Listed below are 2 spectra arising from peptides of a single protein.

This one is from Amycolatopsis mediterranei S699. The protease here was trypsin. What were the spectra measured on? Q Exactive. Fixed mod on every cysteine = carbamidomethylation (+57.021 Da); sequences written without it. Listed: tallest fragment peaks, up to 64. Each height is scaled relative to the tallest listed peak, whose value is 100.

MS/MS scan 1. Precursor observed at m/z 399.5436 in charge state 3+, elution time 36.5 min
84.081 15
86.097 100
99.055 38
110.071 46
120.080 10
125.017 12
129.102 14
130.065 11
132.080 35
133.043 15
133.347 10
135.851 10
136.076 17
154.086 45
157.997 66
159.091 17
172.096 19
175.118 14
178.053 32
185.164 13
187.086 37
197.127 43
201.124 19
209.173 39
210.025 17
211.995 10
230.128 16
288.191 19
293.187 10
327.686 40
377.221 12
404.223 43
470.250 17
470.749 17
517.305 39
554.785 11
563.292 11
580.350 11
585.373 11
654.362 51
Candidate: AWDAVHLTGAR (high, 99%)
Ion assignments:
- 86.097: L/I immonium
- 110.071: H immonium
- 159.091: W immonium
- 175.118: y1
- 230.128: a2
- 327.686: y6++
- 377.221: y7++
- 404.223: y4
- 470.250: y9++
- 470.749: y9++ 13C
- 517.305: y5
- 554.785: y10-NH3++
- 563.292: y10++
- 654.362: y6

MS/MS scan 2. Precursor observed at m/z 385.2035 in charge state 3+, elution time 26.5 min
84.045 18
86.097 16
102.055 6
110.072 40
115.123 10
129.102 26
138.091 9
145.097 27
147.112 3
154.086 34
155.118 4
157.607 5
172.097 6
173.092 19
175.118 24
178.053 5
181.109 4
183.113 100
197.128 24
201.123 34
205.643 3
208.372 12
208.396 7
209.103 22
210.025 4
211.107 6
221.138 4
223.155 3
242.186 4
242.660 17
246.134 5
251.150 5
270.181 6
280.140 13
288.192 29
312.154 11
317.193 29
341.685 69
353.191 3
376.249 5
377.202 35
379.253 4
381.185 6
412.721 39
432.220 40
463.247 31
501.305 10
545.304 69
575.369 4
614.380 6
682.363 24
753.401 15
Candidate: EVTAAHLDAAR (high, 99%)
Ion assignments:
- 84.045: E-H2O immonium
- 86.097: L/I immonium
- 102.055: a1
- 110.072: H immonium
- 145.097: int. TA-CO
- 173.092: int. TA
- 175.118: y1
- 181.109: int. AH-CO
- 201.123: a2
- 209.103: int. AH
- 211.107: b2-H2O
- 223.155: int. HL-CO
- 251.150: int. HL
- 280.140: int. AAH
- 312.154: b3-H2O
- 317.193: y3
- 341.685: y6++
- 377.202: y7++
- 381.185: int. TAAH
- 412.721: y8++
- 432.220: y4
- 463.247: y9++
- 545.304: y5
- 682.363: y6
- 753.401: y7

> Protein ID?
ATPase (RAM_43965, A0A9R0P6T5).

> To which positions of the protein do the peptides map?
AWDAVHLTGAR (38-48), EVTAAHLDAAR (720-730).

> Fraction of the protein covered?
22 of its 755 residues (3%).